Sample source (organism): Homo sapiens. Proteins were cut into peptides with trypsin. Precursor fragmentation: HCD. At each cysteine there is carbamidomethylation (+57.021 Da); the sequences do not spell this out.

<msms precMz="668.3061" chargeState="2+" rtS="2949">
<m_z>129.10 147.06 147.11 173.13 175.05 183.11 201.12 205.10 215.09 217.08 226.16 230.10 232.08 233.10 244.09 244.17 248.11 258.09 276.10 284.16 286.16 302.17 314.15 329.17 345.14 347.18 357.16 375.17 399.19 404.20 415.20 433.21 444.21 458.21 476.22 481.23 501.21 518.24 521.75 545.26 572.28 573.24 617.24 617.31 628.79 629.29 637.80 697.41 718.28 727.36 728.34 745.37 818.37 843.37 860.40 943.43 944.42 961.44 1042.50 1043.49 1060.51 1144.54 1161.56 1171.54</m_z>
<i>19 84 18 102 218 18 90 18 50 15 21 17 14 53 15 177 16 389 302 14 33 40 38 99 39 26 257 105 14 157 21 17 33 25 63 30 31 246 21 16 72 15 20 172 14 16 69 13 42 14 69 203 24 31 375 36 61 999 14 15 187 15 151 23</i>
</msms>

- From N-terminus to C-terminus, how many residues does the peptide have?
  Number of residues: 11.

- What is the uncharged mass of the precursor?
  The value is 1334.598 Da, the product of (m/z − 1.00728) and 2.

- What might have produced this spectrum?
  [+43.0058]-MTVTDQVNCPK, 90%

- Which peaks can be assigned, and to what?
  y1-H2O = 129.10; a1 = 147.06; y1 = 147.11; internal-TV-CO = 173.13; b1 = 175.05; internal-TV-H2O = 183.11; internal-TV = 201.12; internal-TD = 217.08; y2-H2O = 226.16; internal-DQ = 244.09; y2 = 244.17; a2 = 248.11; b2-H2O = 258.09; b2 = 276.10; internal-TVT-H2O = 284.16; internal-TVT = 302.17; internal-TDQ = 345.14; a3 = 347.18; b3-H2O = 357.16; b3 = 375.17; y3 = 404.20; internal-VTDQ = 444.21; b4-H2O = 458.21; b4 = 476.22; y8++ = 481.23; y4-NH3 = 501.21; y4 = 518.24; y9-H2O++ = 521.75; y10-H2O++ = 572.28; b5-H2O = 573.24; y5 = 617.31; y6-NH3 = 728.34; y6 = 745.37; b7 = 818.37; y7-NH3 = 843.37; y7 = 860.40; y8-H2O = 943.43; y8-NH3 = 944.42; y8 = 961.44; y9-H2O = 1042.50; y9-NH3 = 1043.49; y9 = 1060.51; y10-NH3 = 1144.54; y10 = 1161.56

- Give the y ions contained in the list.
  y1, y2, y3, y4, y5, y6, y7, y8, y9 and y10.